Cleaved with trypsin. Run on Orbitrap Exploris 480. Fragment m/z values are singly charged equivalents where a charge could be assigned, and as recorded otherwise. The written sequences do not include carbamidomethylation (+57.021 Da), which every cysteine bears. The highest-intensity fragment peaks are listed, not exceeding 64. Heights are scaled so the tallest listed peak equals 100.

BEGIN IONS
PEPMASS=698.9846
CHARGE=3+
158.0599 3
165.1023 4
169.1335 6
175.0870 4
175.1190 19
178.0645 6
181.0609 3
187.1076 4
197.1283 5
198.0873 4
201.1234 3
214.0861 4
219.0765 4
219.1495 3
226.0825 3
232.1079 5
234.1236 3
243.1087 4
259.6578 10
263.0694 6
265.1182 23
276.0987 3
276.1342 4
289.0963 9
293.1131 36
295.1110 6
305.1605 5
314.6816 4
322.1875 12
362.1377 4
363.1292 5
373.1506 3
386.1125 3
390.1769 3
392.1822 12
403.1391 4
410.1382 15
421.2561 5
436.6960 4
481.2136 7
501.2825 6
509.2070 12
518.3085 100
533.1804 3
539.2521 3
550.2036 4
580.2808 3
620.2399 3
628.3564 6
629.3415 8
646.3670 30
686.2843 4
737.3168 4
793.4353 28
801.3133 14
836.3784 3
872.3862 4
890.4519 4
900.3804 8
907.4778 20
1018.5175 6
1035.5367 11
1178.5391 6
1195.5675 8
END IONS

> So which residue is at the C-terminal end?
Arginine (R)

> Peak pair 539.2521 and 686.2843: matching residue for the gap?
The gap comes to 147.0322. The residue that fits is methionine (M) with oxidation, residue mass 147.0354.

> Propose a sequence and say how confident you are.
- YEVFM(ox)DVCQNFQPVFR (99%)

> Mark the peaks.
int(PV-CO) (169.1335), y1 (175.1190), int(PV) (197.1283), int(QN) (243.1087), y4++ (259.6578), int(M(ox)D) (263.0694), a2 (265.1182), int(FQ) (276.1342), int(CQ) (289.0963), b2 (293.1131), int(FM(ox)) (295.1110), y2-NH3 (305.1605), y2 (322.1875), int(M(ox)DV) (362.1377), int(QNF) (390.1769), b3 (392.1822), int(CQN) (403.1391), int(FM(ox)D) (410.1382), y3 (421.2561), y4-NH3 (501.2825), int(VFM(ox)D) (509.2070), y4 (518.3085), b4 (539.2521), int(CQNF) (550.2036), y5-NH3 (629.3415), y5 (646.3670), b5 (686.2843), b6-CH4SO (737.3168), y6 (793.4353), b6 (801.3133), b7-CH4SO (836.3784), a7 (872.3862), y7-NH3 (890.4519), b7 (900.3804), y7 (907.4778), y8-NH3 (1018.5175), y8 (1035.5367), y9-NH3 (1178.5391), y9 (1195.5675)

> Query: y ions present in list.
y1, y2, y3, y4, y5, y6, y7, y8 and y9.

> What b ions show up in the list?
b2, b3, b4, b5, b6 and b7.

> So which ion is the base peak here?
m/z 518.3085 is identified as y4, representing the last 4 residues (PVFR), charge 1+.